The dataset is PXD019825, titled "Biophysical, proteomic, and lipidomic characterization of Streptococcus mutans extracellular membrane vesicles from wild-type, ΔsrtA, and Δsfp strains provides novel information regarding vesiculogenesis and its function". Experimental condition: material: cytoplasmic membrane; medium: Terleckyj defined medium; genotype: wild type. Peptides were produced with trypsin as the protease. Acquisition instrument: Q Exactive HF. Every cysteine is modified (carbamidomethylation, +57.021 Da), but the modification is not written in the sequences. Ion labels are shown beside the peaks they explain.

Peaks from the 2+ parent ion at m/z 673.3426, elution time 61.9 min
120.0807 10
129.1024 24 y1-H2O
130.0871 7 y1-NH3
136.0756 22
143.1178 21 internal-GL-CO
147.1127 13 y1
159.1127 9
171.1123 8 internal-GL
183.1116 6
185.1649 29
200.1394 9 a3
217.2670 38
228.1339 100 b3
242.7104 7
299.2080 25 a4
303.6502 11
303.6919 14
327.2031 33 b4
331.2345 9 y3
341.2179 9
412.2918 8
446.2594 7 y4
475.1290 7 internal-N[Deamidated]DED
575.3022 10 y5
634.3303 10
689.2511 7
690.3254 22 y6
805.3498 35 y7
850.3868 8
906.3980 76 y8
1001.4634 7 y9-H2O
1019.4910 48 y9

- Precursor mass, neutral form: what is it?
  Taking the proton mass 1.00728 off the m/z and then multiplying by 2 gives 1344.671 Da.

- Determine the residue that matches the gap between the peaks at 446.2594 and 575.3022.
  The gap amounts to 129.0428; the matching residue is glutamate (E) at residue mass 129.0426.

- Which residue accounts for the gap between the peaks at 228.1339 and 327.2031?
  The step is 99.0692; valine (V) has residue mass 99.0684 and matches it.

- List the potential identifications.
  GGLVLTN[Deamidated]DEDLAK
Match confidence: very high, 99%

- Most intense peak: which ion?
  The signal at m/z 228.1339 is annotated b3: the first 3 residues (GGL), charge 1+.

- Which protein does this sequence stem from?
  Serine hydroxymethyltransferase (glyA, Q8DU67), residues 237 to 249.

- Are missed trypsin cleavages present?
  No missed sites.

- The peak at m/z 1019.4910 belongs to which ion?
  The m/z 1019.4910 peak is y9, meaning the last 9 residues (LTNDEDLAK), charge 1+.